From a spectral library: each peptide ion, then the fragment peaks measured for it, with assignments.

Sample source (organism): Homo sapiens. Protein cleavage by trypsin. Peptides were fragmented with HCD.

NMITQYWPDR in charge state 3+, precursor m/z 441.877
129.103 10
130.065 7
132.081 15
136.076 31 Y immonium
143.118 19
147.113 7
159.092 87 W immonium
170.060 7
170.093 20
171.113 12
171.150 19
175.119 76 y1
185.093 7 internal-PD-CO
185.165 12
187.087 12
197.129 7
212.103 23 internal-TQ-H2O
213.087 21 internal-PD
213.160 12
218.096 13 a2
227.102 13
230.114 26 internal-TQ
242.150 11
246.091 15 b2
287.148 9
298.141 11
313.188 7
325.188 7
339.204 7
341.219 8
347.194 14
359.175 14 b3
387.199 100 y3
396.224 9
426.271 7
427.183 9
509.309 14
573.287 72
686.350 34
736.343 10 y5
Certainty: 99%

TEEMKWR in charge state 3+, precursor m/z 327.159
102.055 15 E immonium
104.053 26 M immonium
112.087 5 R-NH3 immonium
116.071 5
120.081 45
129.066 7
129.102 85
136.076 8
140.070 11
147.113 5
158.092 8 y1-NH3
159.076 5
159.092 7 W immonium
167.081 21
168.065 9
175.119 73 y1
185.092 16
195.076 10
203.102 18 a2
213.087 13 b2-H2O
231.096 23 b2
236.637 10 y3-NH3 2+
241.082 11 internal-EE-H2O
245.150 7 y3 2+
259.092 10 internal-EE
260.142 9 internal-MK
272.171 42
276.134 10
310.670 14 y4 2+
343.210 12
344.171 9 y2-NH3
361.198 100 y2
366.186 32 y5-H2O 2+
430.707 49 y6-H2O 2+
439.712 8 y6 2+
458.234 7
472.267 7 y3-NH3
489.293 60 y3
620.333 40 y4
749.375 5 y5
Certainty: 99%